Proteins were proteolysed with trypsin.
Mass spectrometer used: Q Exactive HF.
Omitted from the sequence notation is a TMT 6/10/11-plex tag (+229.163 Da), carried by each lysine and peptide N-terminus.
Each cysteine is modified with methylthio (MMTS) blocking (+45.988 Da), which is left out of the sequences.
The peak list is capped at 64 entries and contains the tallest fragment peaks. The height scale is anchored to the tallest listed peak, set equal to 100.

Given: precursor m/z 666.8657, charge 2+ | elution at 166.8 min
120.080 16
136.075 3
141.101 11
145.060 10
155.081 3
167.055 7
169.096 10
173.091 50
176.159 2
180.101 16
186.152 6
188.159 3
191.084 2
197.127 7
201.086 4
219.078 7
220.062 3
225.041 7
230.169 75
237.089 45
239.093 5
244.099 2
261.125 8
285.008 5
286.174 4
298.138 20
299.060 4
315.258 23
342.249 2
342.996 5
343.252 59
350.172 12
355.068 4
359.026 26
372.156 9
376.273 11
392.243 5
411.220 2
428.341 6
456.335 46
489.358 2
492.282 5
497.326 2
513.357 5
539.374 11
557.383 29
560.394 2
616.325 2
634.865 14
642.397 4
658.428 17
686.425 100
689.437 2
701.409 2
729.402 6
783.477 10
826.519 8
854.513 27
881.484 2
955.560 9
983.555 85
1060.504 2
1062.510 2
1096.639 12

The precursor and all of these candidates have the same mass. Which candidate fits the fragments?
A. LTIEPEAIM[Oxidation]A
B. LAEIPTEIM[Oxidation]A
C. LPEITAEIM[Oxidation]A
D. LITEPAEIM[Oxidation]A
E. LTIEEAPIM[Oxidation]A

Option: D; peptide: LITEPAEIM[Oxidation]A. Match counts for b and y ions: 8 for A, 6 for B, 7 for C, 10 for D and 7 for E.

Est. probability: 99%
Fragment assignments:
686.425  b4
983.555  b7
230.169  whole tag
343.252  b1
173.091  y2-CH4SO
456.335  b2
237.089  y2
557.383  b3
854.513  b6
315.258  a1
298.138  int EPA
658.428  a4
634.865  precursor-CH4SO++
1096.639  b8
350.172  y3
539.374  b3-H2O
141.101  int PA-CO
169.096  int PA
783.477  b5
955.560  a7
261.125  int IM[Oxidation]
826.519  a6
219.078  y2-H2O
428.341  a2
201.086  int AE
286.174  y3-CH4SO
411.220  int PAEI